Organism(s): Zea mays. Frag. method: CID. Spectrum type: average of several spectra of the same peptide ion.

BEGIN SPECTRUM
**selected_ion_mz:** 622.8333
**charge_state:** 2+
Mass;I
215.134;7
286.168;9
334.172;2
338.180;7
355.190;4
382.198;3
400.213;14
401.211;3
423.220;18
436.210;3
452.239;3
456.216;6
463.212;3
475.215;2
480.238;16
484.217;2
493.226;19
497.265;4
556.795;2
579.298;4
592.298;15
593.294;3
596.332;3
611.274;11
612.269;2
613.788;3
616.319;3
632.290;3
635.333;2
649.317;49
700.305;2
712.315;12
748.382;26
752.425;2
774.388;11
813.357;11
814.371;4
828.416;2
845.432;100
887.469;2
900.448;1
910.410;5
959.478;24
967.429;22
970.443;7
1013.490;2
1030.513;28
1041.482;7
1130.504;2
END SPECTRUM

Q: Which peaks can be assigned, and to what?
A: y4 = 436.210 | y5 +G = 493.226 | y6 +V = 592.298 | y7 +G = 649.317 | y8 +V = 748.382 | y9 +P = 845.432 | y9++ = 423.220 | y10 +N = 959.478 | y10++ = 480.238 | y11 +A = 1030.513 | b2 +TL = 215.134 | b3 +A = 286.168 | b4 +N = 400.213 | b5 +P = 497.265 | b6 +V = 596.332 | b8 +GV = 752.425 | y5-H2O = 475.215 | y7-NH3 = 632.290 | y9-NH3 = 828.416 | y11-NH3 = 1013.490 | b4-H2O = 382.198 | b6-NH3 = 579.298 | b7-H2O = 635.333 | b4 isotope = 401.211 | y6 isotope = 593.294

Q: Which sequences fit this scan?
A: TLANPVGVGSSSR - 99%

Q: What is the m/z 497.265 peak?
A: The ion b5 accounts for m/z 497.265: the first 5 residues (TLANP), charge 1+.

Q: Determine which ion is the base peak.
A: The peak at m/z 845.432 is y9: the last 9 residues (PVGVGSSSR), charge 1+.

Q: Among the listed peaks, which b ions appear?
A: b2, b3, b4, b5, b6 and b8.